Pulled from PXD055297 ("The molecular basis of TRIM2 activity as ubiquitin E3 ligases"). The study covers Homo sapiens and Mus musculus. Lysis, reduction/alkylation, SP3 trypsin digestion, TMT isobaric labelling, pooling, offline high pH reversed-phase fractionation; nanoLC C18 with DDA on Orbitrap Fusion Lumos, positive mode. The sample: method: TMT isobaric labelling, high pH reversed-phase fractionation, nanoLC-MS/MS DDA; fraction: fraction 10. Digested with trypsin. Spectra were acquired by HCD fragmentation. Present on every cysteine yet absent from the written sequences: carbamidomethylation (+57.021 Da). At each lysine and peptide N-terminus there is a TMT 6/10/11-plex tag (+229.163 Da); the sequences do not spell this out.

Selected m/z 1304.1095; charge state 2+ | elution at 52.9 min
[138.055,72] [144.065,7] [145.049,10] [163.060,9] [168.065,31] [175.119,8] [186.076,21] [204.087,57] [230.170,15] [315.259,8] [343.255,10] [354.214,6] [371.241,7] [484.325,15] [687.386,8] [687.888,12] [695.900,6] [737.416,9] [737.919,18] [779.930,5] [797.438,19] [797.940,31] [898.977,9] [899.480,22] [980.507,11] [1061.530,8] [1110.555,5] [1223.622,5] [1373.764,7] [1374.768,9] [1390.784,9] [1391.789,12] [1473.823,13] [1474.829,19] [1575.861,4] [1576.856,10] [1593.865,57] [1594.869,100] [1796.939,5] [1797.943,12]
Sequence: IYN(+1216.42)ASELPVR, 90%
Mods: an N-glycan of composition HexNAc2Hex5 on N3; Monoisotopic mass: 2606.2048 Da; Mass error: -0.1 ppm; Matched intensity: 72%; Bond coverage: 4 of 9; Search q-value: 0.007; From protein: GPI-anchor transamidase component PIGS (Pigs, Q6PD26); Organism: Mus musculus; Measured neutral mass: 2606.204 Da
Assigned peaks: 1594.869 Y1 M+1, 138.055 oxonium HexNAc fragment, 204.087 oxonium HexNAc, 1593.865 Y1, 168.065 oxonium HexNAc-2H2O, 797.940 Y1 2+ M+1, 186.076 oxonium HexNAc-H2O, 797.438 Y1 2+, 230.170 whole tag, 484.325 y4, 1391.789 Y0 M+1, 343.255 b1, 1390.784 Y0, 898.977 Y2 2+, 175.119 y1, 315.259 a1, 371.241 y3, 144.065 oxonium HexNAc fragment, 354.214 y3-NH3, 695.900 Y0 2+, 1796.939 Y2